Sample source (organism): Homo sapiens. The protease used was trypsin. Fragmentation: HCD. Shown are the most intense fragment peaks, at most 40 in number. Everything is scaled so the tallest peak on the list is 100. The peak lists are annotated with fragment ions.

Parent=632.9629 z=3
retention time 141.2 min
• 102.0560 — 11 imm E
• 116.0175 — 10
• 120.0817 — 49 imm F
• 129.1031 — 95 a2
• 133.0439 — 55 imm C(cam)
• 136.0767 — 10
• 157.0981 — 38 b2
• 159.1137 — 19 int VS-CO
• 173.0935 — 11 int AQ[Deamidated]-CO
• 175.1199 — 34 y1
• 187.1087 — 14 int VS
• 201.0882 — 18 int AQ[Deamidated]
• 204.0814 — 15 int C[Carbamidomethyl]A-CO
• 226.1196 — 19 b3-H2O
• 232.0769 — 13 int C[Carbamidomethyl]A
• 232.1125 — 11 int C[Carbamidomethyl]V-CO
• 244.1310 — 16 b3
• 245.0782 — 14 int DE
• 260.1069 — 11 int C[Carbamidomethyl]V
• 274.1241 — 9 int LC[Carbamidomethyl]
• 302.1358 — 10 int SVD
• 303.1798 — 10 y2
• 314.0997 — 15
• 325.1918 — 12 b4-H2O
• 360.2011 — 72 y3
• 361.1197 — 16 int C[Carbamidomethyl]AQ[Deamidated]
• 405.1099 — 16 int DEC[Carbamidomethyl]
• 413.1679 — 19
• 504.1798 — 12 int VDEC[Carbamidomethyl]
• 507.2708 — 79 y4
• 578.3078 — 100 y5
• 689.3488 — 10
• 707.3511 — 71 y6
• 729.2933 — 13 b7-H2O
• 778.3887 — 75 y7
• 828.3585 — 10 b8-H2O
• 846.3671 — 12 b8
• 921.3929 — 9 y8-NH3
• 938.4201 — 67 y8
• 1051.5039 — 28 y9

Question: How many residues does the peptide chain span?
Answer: 17 amino acid residues.

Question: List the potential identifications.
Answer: GVSVDEC[Carbamidomethyl]VLC[Carbamidomethyl]AQ[Deamidated]AFGQR
Estimated confidence: 99%

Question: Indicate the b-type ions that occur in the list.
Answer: b2, b3 and b8.

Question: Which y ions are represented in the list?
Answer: y1, y2, y3, y4, y5, y6, y7, y8 and y9.

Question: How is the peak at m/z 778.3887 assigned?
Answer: The ion observed at m/z 778.3887 is y7. It represents the last 7 residues (AQAFGQR), charge 1+.

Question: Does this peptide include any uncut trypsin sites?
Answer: There are none.